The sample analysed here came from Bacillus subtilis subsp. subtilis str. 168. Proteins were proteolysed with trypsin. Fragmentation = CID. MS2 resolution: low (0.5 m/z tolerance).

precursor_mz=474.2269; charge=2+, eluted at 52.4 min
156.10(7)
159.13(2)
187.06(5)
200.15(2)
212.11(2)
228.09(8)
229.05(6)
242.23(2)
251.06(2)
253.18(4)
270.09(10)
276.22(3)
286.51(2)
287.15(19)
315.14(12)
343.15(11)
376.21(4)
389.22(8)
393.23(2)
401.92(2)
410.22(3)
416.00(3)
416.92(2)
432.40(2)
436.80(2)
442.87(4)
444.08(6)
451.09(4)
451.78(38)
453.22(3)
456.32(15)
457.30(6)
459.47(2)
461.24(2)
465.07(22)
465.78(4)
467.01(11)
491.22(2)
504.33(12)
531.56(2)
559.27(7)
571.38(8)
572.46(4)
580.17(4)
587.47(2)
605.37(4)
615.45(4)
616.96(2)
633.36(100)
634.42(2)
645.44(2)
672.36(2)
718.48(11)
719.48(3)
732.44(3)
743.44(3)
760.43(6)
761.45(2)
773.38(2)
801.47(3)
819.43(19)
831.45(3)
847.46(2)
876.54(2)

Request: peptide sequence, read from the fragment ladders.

The precursor at m/z 474.2269 with charge 2+ has a neutral mass of 946.439 Da.

The y series goes from the C-terminus, and its starting value is water plus a proton (19.018):
y2 276.22: +257.20 = perhaps A + W, or C(+57.02) + P, or E + K/Q, or R + T (order unknown)
y3 389.22: +113.00 = L/I
y4 504.33: +115.11 = D
y5 633.36: +129.03 = E
y6 819.43: +186.07 = W
Gap from the last y ion to MH+: 128.02 = A with the terminal +57.02

The b series is read from the N-terminus and starts from a proton (1.007):
b2 315.14: +314.13 = perhaps K/Q + W (order unknown)
b4 559.27: +244.13 = perhaps D + E, or F + P, or L/I + M, or M(+15.99) + P (order unknown)
b5 672.36: +113.09 = L/I
Mass difference, last b ion to MH+ minus H2O: 257.08 = perhaps A + W, or C(+57.02) + P, or E + K/Q, or R + T (order unknown)

From these steps alone: [+57.0215]-AWEDL{257.20}. Each L may be isoleucine.

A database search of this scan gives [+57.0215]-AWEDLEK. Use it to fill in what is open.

257.20: EK, 257.138 by calculation
Whole peptide: calculated 946.440 Da, measured 946.439.

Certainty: 85%
Peak assignments: immonium W 159.13 | y(2) 276.22 | a(2) 287.15 | b(2) 315.14 | y(3) 389.22 | y(6) 2+ 410.22 | parent-H2O 2+ 465.07 | y(4) 504.33 | b(4) 559.27 | y(5) 633.36 | y(5) M+1 634.42 | b(5) 672.36 | a(6) 773.38 | y(6) 819.43